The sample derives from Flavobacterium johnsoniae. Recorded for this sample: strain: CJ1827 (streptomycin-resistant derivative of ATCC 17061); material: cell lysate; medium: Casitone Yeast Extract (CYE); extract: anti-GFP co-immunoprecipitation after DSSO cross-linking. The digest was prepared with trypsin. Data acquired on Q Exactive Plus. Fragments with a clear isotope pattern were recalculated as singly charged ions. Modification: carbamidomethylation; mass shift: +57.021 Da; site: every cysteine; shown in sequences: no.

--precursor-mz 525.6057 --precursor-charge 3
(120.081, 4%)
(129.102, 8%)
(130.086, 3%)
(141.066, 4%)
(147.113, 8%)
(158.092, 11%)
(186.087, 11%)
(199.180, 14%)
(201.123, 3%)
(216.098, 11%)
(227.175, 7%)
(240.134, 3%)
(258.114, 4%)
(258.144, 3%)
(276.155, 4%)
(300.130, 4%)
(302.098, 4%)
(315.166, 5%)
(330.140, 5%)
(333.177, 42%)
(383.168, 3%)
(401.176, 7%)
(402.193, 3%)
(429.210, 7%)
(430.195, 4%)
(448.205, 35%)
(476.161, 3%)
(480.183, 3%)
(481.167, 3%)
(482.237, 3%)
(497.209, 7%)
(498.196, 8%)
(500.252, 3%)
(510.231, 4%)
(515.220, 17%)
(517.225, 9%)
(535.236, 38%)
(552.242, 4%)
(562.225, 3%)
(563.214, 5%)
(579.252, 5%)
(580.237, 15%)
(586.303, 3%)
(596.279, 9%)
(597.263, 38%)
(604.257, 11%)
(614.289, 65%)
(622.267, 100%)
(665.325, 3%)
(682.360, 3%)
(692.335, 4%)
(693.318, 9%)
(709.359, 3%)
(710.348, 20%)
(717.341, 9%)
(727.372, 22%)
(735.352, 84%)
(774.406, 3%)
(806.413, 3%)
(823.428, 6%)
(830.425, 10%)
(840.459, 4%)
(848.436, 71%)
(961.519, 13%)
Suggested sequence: NANTNVIILSSN(+0.98)GEK
Estimated confidence: secure
Modifications: deamidation on N12
Formula: C65H111N19O26
Share of listed intensity explained: 89%
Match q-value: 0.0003
Source protein: Protein involved in gliding motility SprC (SAMN05444388_108160, A0A1M5RIS8)
Protein's organism: Flavobacterium johnsoniae
Neutral mass: 1573.795 Da
Peak identities:
129.10 y1-H2O+
130.09 y1-NH3+
147.11 y1+
158.09 a2+
186.09 b2+
199.18 internal II-CO
201.12 internal LS
216.10 internal NT
227.18 internal II
258.14 y2-H2O+
276.16 y2+
300.13 b3+
302.10 internal N(+0.98)GE
315.17 y3-H2O+
330.14 internal NTN
333.18 y3+
383.17 b4-H2O+
401.18 b4+
429.21 internal NTNV
430.20 y4-H2O+
448.21 y4+
497.21 b5-H2O+
498.20 b5-NH3+
515.22 b5+
517.23 y5-H2O+
535.24 y5+
596.28 b6-H2O+
597.26 b6-NH3+
604.26 y6-H2O+
614.29 b6+
622.27 y6+
709.36 b7-H2O+
710.35 b7-NH3+
717.34 y7-H2O+
727.37 b7+
735.35 y7+
823.43 b8-NH3+
830.43 y8-H2O+
840.46 b8+
848.44 y8+
961.52 y9+